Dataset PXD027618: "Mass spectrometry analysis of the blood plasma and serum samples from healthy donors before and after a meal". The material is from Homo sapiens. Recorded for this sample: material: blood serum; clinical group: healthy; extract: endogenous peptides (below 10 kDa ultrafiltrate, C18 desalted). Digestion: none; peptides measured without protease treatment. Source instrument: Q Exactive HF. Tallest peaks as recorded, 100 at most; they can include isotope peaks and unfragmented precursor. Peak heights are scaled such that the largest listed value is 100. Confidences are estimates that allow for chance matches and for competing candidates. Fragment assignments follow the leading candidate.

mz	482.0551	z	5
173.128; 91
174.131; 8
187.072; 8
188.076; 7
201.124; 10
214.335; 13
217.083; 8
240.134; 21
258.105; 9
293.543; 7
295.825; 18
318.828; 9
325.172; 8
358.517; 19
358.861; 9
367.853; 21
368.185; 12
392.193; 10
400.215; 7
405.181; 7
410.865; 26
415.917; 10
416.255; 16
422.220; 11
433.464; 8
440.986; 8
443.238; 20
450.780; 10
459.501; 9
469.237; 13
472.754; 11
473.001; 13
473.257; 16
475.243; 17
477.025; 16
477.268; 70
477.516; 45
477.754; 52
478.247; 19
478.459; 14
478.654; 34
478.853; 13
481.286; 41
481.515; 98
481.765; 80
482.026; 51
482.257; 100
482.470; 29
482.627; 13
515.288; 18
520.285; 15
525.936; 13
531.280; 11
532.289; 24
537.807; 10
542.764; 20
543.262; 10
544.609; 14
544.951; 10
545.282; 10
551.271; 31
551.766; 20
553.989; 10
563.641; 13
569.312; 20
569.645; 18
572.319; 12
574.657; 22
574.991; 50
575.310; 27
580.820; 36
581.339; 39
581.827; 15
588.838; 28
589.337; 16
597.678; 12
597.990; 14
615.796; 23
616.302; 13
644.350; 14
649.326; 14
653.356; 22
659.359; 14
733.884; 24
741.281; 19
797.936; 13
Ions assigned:
y(4)	531.280
y(7) 2+	450.780
y(9) 2+	588.838
y(10) 2+	653.356
b(7) 2+	443.238
b(7) 3+	295.825
b(9) 2+	551.271
b(9) 3+	367.853
b(10) 2+	615.796
b(10) 3+	410.865
y(2)-NH3	258.105
y(10)-H2O 2+	644.350
b(8)-H2O 2+	477.754
b(8)-NH3 2+	478.247
b(9)-NH3 2+	542.764
parent-H2O 5+	478.459
parent-NH3 5+	478.654
b(9) 3+ iso1	368.185
parent-NH3 5+ iso1	478.853
b(9)-NH3 2+ iso1	543.262
y(9) 2+ iso1	589.337
b(10) 2+ iso1	616.302
Peptide call: RRRGETESEEFEKLKQKQQ
Estimated confidence: fairly high
Mods: none
Calculated mass: 2405.2411 Da
Share of listed intensity explained: 24%
Bonds covered: 5 of 18
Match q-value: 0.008
Measured neutral mass: 2405.239 Da